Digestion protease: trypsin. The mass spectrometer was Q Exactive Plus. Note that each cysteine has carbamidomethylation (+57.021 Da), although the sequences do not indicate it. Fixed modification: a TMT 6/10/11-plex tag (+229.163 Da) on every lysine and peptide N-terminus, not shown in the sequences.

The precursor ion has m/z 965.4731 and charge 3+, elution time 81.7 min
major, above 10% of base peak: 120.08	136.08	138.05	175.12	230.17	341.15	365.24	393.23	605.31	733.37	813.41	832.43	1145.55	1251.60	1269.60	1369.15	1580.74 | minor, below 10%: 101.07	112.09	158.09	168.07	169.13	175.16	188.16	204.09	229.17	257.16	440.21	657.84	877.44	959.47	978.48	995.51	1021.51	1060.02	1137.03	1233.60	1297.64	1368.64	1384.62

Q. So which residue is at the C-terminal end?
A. Arginine, R.

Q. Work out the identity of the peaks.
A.
230.17,cleaved tag
393.23,b1
1269.60,y10
136.08,Imm-Y
1251.60,y20^2+
175.12,y1
813.41,b11^2+
365.24,a1
605.31,b3
1145.55,y18^2+
341.15,PDQ internal
1580.74,y13
832.43,b5
733.37,b4
120.08,Imm-F
657.84,b8^2+
440.21,PDQV internal
101.07,Imm-Q
1137.03,y18-NH3^2+
112.09,Imm-R-NH3
959.47,p-H2O^3+
1384.62,y11
1297.64,b8-NH3
995.51,b6
158.09,y1-NH3
877.44,b12^2+
978.48,y8
257.16,y2-NH3

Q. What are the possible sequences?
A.
1. YPDQVYYRPVDQYSNQNNFVR	secure, 99%

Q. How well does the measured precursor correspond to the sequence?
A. Calc. m/z 965.4735, error -0.4 ppm.

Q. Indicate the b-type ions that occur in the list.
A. b1, b3, b4, b5, b6, b8, b11 and b12.

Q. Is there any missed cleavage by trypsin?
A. There are none.

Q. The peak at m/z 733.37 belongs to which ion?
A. m/z 733.37 is identified as b4, representing the first 4 residues (YPDQ), charge 1+.